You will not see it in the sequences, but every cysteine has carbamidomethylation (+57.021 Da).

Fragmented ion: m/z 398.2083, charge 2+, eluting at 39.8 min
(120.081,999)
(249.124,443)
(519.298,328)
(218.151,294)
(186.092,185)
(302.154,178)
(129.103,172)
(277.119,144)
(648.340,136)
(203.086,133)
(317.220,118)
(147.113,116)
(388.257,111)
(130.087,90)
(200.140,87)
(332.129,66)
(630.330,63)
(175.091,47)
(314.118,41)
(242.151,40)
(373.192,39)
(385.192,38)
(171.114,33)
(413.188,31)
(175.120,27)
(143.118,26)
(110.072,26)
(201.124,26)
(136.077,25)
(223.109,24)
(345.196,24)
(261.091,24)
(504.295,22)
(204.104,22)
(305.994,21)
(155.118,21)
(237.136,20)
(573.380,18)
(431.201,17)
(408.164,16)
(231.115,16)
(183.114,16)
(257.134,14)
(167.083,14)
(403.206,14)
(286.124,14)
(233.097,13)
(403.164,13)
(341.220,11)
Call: FEMAVAK (0.99)
Formula: C36H58N8O10S | Theoretical neutral mass: 794.3997 Da | Precursor error: +3.0 ppm | Bonds covered: 6 of 6 | From protein: 26S proteasome regulatory subunit 8 (PSMC5, P62195) | Protein positions: 383-389 | Organism: Homo sapiens | Observed mass: 794.402 Da | Order not fixed by the main ion series: none
Interpreted peaks: 147.11 y1, 218.15 y2, 317.22 y3, 388.26 y4, 519.30 y5, 648.34 y6, 277.12 b2, 408.16 b3, 129.10 y1-H2O, 130.09 y1-NH3, 200.14 y2-H2O, 201.12 y2-NH3, 630.33 y6-H2O, 249.12 a2, 143.12 int(AV-CO), 171.11 int(AV), 175.09 int(MA-CO), 203.09 int(MA), 233.10 int(EM-CO), 242.15 int(AVA), 261.09 int(EM), 302.15 int(MAV), 314.12 int(EMA-H2O), 332.13 int(EMA), 373.19 int(MAVA), 431.20 int(EMAV), 120.08 F immonium

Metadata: The biological material was derived from Homo sapiens. Precursors were fragmented using HCD.